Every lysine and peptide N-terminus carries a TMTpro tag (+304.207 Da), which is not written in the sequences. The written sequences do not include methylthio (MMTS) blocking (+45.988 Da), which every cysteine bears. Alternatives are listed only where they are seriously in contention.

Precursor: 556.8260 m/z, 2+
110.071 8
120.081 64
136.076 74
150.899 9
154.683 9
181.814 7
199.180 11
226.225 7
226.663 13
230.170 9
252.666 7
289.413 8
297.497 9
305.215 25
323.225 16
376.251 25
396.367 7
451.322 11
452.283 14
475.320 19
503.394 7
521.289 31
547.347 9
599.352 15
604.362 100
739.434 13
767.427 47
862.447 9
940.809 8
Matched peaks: 376.251 is b_1 +A, 475.320 is b_2 +V, 604.362 is b_3 +E, 767.427 is b_4 +Y, 739.434 is a_4, 136.076 is imm(Y), 305.215 is tag ion
Proposed sequence: AVEYLTL (80%)

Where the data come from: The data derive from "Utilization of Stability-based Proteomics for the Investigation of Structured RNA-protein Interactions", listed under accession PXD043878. The material is from Homo sapiens. The protease here was trypsin. Instrument = Orbitrap Exploris 480; fragmentation = HCD.